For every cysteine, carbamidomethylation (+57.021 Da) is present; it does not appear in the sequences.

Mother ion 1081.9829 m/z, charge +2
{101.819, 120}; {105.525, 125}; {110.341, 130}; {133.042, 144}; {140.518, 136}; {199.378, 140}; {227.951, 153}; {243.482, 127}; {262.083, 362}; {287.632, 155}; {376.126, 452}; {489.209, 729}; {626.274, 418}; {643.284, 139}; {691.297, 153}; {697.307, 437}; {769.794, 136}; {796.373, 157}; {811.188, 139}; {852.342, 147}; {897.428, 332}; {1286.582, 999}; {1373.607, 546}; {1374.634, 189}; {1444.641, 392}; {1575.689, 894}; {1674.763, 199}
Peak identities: y6 at 626.274; y7 at 697.307; y8 at 796.373; y9 at 897.428; y12 at 1286.582; y13 at 1373.607; y14 at 1444.641; y15 at 1575.689; y16 at 1674.763; b2 at 262.083; b3 at 376.126; b4 at 489.209; a1 at 133.042
Call: CTNLVMASPEYTVASGDYGK
Confidence: probable
Mods: only the fixed ones | Molecular formula: C92H143N23O33S2 | Theoretical neutral mass: 2161.9660 Da | Intensity explained: 75% | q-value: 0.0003 | Neutral mass: 2161.951 Da | Residues the ladder does not order: C1-T2, P9-Y11, S15-K20

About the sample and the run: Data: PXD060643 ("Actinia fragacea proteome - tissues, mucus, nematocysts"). Origin (species): Actinia fragacea. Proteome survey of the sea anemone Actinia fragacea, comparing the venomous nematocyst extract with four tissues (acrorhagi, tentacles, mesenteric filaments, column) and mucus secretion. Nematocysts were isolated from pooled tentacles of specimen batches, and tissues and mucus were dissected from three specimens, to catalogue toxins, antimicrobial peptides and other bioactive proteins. Recorded for this sample: extract: SDT buffer protein extract, trypsin digest. The digestion used trypsin. The mass spectrometer used for acquisition was Q Exactive HF.